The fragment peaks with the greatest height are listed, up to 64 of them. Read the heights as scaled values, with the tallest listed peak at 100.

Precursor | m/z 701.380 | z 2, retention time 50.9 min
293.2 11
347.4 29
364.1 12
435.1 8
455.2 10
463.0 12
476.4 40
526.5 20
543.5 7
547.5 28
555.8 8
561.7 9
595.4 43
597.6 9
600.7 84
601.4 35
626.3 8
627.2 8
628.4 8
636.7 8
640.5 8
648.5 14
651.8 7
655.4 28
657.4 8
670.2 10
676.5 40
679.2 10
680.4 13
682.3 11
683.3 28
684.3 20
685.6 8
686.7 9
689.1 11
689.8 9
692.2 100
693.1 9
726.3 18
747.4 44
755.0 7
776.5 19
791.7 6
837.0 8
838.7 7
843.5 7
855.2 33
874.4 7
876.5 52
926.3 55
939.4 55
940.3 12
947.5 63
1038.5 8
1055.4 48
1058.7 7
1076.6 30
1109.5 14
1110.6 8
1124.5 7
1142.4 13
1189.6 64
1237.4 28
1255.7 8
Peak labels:
ion	m/z
y3	347.4
y4	476.4
y5	547.5
y6	676.5
y7	747.4
y8	876.5
y9	947.5
y10	1076.6
y11	1189.6
y11^2+	595.4
y12^2+	651.8
b4	455.2
b5	526.5
b6	655.4
b7	726.3
b10	1055.4
b11	1142.4
b12	1255.7
y10-H2O	1058.7
b11-H2O	1124.5
precursor-H2O^2+	692.2
Ranked matches:
* VILEAEAEAESIK | 0.99
Monoisotopic mass: 1400.7399 Da | Intensity explained: 51% | Cleavages seen: 12 of 12 | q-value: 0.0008 | Neutral mass: 1400.745 Da | Residues whose order the peaks leave open: none

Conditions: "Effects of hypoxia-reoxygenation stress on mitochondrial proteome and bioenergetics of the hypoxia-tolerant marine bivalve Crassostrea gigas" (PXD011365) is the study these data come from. This one is from Magallana gigas. The sample: material: gill mitochondria. Proteolysis: trypsin. Frag. method: CID. Expect fragment mass errors of up to 0.5 m/z.